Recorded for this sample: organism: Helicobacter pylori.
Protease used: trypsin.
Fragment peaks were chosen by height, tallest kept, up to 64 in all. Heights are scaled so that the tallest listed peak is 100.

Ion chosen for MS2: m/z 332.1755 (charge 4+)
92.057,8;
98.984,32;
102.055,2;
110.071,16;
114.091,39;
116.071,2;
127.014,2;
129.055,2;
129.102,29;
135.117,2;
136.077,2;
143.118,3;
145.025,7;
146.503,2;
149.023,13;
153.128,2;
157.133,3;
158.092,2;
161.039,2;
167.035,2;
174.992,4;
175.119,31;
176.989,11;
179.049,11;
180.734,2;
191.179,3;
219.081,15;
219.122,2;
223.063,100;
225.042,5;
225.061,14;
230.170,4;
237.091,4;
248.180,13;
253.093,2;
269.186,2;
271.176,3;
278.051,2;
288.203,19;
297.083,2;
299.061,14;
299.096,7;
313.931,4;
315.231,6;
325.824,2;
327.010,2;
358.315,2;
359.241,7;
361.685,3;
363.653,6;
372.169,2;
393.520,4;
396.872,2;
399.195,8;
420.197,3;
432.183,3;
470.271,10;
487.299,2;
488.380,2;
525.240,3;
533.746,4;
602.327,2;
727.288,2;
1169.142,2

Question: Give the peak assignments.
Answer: imm. E at 102.055, imm. H at 110.071, y1-NH3 at 158.092, y1 at 175.119, y2-NH3 at 271.176, y2 at 288.203, y3 at 359.241, y6-NH3²⁺ at 361.685, b7²⁺ at 420.197, y4-NH3 at 470.271, y4 at 487.299, y9-H2O²⁺ at 533.746, y5 at 602.327

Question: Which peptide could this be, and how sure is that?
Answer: IKETDHDQAIR (confident)

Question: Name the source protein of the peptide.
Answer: Neuraminyllactose-binding hemagglutinin (C2R72_06770, A0A2T6V9P9, Helicobacter pylori), residues 203 to 213 (shared; other genes: 21).

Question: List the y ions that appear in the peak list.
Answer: y1, y2, y3, y4 and y5.

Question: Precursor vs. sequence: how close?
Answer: The m/z calculates to 332.1757, so the error is -0.5 ppm.